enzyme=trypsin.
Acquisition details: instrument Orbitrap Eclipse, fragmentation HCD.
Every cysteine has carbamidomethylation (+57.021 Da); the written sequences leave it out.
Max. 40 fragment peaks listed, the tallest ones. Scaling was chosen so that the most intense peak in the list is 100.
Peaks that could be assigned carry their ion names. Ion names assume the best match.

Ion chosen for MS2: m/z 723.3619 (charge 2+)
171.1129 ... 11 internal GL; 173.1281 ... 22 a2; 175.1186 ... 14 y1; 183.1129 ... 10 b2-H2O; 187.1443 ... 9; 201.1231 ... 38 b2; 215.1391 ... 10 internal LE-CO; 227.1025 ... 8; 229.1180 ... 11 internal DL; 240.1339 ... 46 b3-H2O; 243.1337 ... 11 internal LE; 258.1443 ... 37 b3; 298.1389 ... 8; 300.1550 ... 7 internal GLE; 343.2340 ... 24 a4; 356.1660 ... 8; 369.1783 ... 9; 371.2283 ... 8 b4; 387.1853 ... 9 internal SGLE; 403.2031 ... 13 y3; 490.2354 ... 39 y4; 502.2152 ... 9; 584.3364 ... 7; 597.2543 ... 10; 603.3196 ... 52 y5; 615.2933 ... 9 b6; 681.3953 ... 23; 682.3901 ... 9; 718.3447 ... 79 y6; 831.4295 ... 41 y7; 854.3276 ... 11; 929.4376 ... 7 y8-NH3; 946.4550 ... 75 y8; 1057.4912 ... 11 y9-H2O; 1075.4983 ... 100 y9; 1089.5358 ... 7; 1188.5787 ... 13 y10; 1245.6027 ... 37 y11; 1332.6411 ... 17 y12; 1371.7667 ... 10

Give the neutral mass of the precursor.
In daltons, 1444.709, from (m/z − 1.00728) × 2.

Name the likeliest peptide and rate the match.
LSGLEDLDLSNNR (0.99)

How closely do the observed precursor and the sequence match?
The mass error is -4.5 ppm, as the calculated m/z is 723.3652.

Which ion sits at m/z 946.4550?
The ion y8 accounts for m/z 946.4550: the last 8 residues (DLDLSNNR), charge 1+.